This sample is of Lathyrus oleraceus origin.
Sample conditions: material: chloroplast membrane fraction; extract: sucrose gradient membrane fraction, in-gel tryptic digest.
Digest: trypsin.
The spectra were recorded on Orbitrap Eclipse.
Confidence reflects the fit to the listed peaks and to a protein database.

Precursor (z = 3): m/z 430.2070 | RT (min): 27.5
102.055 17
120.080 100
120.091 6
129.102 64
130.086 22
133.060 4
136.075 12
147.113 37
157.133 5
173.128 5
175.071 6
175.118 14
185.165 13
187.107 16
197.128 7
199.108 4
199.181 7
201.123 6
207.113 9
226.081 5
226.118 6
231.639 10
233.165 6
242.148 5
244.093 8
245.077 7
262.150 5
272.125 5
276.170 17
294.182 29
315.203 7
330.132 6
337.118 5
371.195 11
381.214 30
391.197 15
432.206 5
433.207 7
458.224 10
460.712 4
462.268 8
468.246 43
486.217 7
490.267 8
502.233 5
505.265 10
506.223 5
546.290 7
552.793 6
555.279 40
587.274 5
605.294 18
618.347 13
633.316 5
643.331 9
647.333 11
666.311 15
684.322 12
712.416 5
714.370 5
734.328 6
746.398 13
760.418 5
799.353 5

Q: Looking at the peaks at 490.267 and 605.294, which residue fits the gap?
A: Observed 115.027, residue mass 115.027, matched to aspartate (D).

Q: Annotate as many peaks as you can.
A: 147.113 y1 +K | 294.182 y2 +F | 381.214 y3 +S | 468.246 y4 +S | 555.279 y5 +S | 684.322 y6 +E | 799.353 y7 +D | 276.170 b2 +FK | 391.197 b3 +D | 490.267 b4 +V | 605.294 b5 +D | 129.102 y1-H2O | 130.086 y1-NH3 | 666.311 y6-H2O | 462.268 a4 | 175.071 int(SS) | 245.077 int(DE) | 330.132 int(DVD) | 458.224 int(KDVD) | 102.055 immonium E | 120.080 immonium F

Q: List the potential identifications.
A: FKDVDESSSFK [99%]

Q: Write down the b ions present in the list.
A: b2, b3, b4 and b5.

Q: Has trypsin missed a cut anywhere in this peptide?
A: 1 missed, following K2.

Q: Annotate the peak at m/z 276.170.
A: m/z 276.170 corresponds to b2, i.e. the first 2 residues (FK), charge 1+.